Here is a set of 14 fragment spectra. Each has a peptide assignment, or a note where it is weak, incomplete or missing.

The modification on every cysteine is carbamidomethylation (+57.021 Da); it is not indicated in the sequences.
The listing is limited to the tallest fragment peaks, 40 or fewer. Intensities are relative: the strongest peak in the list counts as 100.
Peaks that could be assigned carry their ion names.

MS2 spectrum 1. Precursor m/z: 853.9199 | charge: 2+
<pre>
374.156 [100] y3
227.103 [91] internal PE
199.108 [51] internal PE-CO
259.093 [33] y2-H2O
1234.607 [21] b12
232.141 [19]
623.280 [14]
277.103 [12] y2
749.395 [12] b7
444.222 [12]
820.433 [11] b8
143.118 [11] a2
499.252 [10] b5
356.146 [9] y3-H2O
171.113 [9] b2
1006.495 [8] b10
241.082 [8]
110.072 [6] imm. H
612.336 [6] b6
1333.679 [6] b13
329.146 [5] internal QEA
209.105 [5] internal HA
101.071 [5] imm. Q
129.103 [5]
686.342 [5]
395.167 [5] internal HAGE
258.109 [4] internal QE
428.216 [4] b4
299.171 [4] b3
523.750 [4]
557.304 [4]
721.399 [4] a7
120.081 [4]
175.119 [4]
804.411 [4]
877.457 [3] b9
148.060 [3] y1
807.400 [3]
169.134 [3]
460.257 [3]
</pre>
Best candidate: AVQEAIHAGEIDVPEE
Probability: 90%
Other possibilities: -

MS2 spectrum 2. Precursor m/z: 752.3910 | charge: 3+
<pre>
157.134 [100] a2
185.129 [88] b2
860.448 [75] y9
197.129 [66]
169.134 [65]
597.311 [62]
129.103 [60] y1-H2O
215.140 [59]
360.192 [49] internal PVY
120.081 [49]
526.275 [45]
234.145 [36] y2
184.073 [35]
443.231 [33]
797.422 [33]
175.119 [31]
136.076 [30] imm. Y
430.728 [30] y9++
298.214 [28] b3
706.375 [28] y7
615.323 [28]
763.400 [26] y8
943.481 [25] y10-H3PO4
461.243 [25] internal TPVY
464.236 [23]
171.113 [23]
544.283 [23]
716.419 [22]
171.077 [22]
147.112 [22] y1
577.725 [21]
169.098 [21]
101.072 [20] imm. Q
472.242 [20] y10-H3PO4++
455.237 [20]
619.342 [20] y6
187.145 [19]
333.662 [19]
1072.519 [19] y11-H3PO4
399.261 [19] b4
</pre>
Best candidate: ALITPVYTLLET(+79.97)PGSSGLQSK
Probability: 95%
Other possibilities: -

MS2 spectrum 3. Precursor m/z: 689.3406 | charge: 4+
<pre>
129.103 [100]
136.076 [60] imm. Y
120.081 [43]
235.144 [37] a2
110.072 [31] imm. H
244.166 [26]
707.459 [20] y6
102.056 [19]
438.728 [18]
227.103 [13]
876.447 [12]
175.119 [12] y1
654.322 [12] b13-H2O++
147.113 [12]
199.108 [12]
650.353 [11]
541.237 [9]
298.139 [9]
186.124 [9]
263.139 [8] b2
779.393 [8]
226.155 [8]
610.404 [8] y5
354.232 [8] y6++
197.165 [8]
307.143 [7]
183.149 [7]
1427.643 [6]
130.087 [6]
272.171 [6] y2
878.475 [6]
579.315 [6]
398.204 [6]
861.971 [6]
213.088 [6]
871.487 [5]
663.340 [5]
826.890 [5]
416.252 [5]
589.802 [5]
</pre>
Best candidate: YVSGTSHALPPTNTHTTTT(+79.97)PPKLPR
Probability: 25%
Other possibilities: YVS(+79.97)GTSHALPPTNTHTTTTPPKLPR (prob. 15%); YVSGTSHALPPT(+79.97)NTHTTTTPPKLPR (prob. 10%); YVSGTS(+79.97)HALPPTNTHTTTTPPKLPR (prob. 10%)
The fragments leave the site open.

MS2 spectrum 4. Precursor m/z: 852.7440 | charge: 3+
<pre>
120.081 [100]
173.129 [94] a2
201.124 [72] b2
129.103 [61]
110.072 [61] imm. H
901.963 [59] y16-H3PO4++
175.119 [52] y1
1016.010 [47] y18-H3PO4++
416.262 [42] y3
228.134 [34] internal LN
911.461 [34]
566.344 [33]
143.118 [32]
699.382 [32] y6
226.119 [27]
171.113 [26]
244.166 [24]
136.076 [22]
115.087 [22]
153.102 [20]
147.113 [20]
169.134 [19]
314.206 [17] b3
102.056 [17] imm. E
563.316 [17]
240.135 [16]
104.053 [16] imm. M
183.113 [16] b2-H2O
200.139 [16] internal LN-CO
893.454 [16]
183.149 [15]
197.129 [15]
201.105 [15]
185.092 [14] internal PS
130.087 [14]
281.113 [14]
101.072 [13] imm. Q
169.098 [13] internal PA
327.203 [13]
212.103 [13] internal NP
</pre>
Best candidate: SILNPMPSSEIHREVS(+79.97)PADQLR
Probability: 75%
Other possibilities: SILNPMPS(+79.97)SEIHREVSPADQLR (prob. 5%); SILNPMPSS(+79.97)EIHREVSPADQLR (prob. 5%)
The fragments leave the site open.

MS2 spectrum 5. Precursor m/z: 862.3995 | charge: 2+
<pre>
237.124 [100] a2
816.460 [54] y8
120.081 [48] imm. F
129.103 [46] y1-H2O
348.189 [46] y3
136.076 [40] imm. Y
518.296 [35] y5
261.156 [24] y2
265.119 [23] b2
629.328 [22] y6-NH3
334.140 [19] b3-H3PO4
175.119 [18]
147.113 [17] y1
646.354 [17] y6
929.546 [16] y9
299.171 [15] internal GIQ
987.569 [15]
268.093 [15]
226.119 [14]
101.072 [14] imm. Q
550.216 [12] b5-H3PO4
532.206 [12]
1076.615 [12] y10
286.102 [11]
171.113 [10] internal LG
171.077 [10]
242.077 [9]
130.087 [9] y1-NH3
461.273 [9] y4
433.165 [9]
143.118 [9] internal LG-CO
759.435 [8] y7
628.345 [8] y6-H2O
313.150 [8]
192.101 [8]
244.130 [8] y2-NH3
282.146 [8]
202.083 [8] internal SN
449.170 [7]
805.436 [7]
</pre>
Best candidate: TYS(+79.97)TDFLGIQGLSNK
Probability: 75%
Other possibilities: TYST(+79.97)DFLGIQGLSNK (prob. 20%)
The fragments leave the site open.

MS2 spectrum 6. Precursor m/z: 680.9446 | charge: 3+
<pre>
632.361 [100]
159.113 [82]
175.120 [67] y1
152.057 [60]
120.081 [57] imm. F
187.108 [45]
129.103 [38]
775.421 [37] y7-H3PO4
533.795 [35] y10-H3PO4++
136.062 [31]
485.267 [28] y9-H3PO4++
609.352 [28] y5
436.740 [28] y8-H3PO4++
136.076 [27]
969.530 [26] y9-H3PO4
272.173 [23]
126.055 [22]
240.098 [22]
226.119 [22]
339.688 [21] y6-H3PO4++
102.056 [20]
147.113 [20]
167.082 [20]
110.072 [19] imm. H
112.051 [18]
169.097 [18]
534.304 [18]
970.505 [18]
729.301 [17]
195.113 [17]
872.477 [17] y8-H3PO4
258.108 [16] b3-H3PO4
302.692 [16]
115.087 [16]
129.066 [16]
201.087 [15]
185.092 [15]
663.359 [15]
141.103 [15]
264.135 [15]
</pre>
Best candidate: SS(+79.97)TMGADFPPPPS(+79.97)PHSLR
Probability: 30%
Other possibilities: S(+79.97)STMGADFPPPPS(+79.97)PHSLR (prob. 30%); SST(+79.97)MGADFPPPPS(+79.97)PHSLR (prob. 25%)
The fragments leave the site open.

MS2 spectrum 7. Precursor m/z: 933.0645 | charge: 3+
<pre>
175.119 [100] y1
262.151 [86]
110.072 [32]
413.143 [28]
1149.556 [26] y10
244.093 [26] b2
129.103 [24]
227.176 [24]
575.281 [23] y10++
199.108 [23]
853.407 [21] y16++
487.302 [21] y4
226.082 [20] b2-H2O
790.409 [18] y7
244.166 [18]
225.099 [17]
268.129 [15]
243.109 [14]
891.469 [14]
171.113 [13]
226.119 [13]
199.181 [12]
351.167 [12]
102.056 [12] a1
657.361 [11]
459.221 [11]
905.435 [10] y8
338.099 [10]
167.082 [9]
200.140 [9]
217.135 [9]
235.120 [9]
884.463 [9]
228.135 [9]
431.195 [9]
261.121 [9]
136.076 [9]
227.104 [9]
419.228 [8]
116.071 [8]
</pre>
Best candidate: ENEPPSS(+79.97)PSSPPSSSTPFDSSEPSKR
Probability: 35%
Other possibilities: ENEPPSSPSS(+79.97)PPSSSTPFDSSEPSKR (prob. 30%); ENEPPS(+79.97)SPSSPPSSSTPFDSSEPSKR (prob. 10%); ENEPPSSPS(+79.97)SPPSSSTPFDSSEPSKR (prob. 10%)
The fragments leave the site open.

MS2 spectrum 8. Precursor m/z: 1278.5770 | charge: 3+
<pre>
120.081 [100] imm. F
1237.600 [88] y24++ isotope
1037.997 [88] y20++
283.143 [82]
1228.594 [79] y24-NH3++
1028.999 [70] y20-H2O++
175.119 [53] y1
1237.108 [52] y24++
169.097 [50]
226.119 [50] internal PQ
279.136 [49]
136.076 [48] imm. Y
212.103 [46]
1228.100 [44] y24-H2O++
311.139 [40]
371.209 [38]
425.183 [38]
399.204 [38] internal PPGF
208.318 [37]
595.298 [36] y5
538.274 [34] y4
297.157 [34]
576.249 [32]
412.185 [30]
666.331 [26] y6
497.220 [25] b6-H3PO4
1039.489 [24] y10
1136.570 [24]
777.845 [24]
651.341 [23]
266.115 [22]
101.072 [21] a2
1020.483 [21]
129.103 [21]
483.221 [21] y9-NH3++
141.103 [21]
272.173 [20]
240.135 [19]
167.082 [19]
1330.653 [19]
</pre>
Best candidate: GAS(+79.97)PMAFDYNQVPPGFPPQSQIEGAQGTQSAGPHER
Probability: 50%
Other possibilities: GASPMAFDY(+79.97)NQVPPGFPPQSQIEGAQGTQSAGPHER (prob. 5%)
The fragments leave the site open.

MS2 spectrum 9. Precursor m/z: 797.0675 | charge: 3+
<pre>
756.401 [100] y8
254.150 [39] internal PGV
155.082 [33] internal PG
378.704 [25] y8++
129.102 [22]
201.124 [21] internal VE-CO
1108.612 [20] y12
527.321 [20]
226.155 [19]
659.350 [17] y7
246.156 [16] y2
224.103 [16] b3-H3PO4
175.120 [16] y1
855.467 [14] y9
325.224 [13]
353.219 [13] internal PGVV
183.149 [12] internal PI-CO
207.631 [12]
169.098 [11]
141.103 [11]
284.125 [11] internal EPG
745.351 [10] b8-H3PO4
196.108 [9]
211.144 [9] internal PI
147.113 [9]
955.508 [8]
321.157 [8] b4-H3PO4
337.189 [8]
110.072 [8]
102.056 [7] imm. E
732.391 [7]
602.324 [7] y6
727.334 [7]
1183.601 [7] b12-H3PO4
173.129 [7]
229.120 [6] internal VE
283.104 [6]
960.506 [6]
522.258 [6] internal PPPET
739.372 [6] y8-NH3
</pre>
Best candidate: GS(+79.97)PPPPETPIVEPGVVPGGGIEAR
Probability: 65%
Other possibilities: GSPPPPET(+79.97)PIVEPGVVPGGGIEAR (prob. 25%)
The fragments leave the site open.

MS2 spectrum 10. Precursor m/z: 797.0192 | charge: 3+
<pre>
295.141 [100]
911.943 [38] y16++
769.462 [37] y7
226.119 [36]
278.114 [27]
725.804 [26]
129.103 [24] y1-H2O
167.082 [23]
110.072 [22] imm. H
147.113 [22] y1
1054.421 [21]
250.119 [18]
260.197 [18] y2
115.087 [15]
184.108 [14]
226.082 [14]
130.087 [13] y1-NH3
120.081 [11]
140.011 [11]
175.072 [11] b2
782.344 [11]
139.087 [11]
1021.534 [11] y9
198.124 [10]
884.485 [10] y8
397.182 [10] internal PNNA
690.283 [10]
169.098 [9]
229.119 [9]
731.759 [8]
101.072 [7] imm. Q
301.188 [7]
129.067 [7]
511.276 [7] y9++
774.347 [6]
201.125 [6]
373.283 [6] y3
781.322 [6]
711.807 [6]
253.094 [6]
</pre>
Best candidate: SSS(+79.97)PQPSTYESHHDPNNALLK
Probability: 85%
Other possibilities: -

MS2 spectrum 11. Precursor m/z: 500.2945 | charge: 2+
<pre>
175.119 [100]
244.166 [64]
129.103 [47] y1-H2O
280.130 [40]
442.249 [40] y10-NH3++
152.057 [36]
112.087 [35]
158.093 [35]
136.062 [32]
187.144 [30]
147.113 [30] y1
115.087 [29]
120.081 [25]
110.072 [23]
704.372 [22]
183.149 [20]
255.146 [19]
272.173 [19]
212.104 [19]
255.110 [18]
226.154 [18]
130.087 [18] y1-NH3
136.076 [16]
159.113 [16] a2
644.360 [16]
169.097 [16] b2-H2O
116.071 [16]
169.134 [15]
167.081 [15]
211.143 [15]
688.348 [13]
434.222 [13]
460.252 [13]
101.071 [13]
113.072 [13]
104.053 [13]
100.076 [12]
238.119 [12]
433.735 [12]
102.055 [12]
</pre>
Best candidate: VSSAAGPVLAK
Probability: 60%
Other possibilities: KVGAESALPK (prob. 15%)
More than one peptide fits the precursor and some of the fragments.

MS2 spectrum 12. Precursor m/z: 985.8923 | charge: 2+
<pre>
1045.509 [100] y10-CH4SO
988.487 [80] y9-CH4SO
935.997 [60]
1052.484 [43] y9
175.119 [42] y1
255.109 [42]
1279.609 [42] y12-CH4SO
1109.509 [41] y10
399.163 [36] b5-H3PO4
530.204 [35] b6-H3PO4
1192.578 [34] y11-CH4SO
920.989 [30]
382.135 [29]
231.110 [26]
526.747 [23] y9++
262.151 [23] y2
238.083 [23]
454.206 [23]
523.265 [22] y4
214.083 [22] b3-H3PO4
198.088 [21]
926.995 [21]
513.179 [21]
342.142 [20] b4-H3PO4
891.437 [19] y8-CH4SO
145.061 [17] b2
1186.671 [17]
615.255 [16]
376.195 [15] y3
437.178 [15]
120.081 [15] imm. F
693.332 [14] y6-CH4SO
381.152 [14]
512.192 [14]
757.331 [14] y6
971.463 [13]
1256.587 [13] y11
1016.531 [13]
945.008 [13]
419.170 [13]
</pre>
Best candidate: SGS(+79.97)QGMSFGPPTSM(+15.99)FNSR
Probability: 65%
Other possibilities: SGSQGMS(+79.97)FGPPTSM(+15.99)FNSR (prob. 20%); S(+79.97)GSQGMSFGPPTSM(+15.99)FNSR (prob. 10%)
The fragments leave the site open.

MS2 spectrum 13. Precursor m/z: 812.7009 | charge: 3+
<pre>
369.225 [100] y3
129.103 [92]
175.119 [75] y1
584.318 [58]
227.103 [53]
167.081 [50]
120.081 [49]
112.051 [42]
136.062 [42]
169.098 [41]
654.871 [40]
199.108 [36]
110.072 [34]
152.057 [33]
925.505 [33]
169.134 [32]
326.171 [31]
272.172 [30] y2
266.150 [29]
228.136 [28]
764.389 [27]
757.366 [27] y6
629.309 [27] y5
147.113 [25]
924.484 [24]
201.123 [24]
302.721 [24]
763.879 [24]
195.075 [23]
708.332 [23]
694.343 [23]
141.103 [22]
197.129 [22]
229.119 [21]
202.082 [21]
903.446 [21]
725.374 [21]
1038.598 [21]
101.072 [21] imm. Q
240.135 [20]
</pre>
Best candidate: AKPEVMAGDTQSTS(+79.97)PVQMEPPR
Probability: 35%
Other possibilities: AKPEVMAGDTQST(+79.97)SPVQMEPPR (prob. 10%); AKPEVMAGDTQS(+79.97)TSPVQMEPPR (prob. 10%)
The fragments leave the site open.

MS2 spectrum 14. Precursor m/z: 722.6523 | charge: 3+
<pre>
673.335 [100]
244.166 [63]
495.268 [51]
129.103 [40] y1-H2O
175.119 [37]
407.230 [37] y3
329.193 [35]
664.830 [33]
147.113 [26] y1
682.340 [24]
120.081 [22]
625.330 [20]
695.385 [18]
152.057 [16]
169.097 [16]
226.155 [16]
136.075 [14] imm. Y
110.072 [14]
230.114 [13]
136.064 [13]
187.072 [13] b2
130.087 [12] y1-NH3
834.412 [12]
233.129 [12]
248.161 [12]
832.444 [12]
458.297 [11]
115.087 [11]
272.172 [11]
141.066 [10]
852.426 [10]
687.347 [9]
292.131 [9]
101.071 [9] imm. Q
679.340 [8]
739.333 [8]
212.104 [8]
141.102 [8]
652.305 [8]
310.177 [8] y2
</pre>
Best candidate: ADTQVVS(+79.97)PKKS(+79.97)LDDDPYK
Probability: 50%
Other possibilities: ADT(+79.97)QVVS(+79.97)PKKSLDDDPYK (prob. 5%)
The fragments leave the site open.

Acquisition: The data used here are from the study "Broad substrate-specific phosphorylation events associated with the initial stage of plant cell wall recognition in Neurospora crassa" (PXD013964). Species sampled: Neurospora crassa. Peptides were generated by digestion with trypsin. Measured on Q Exactive.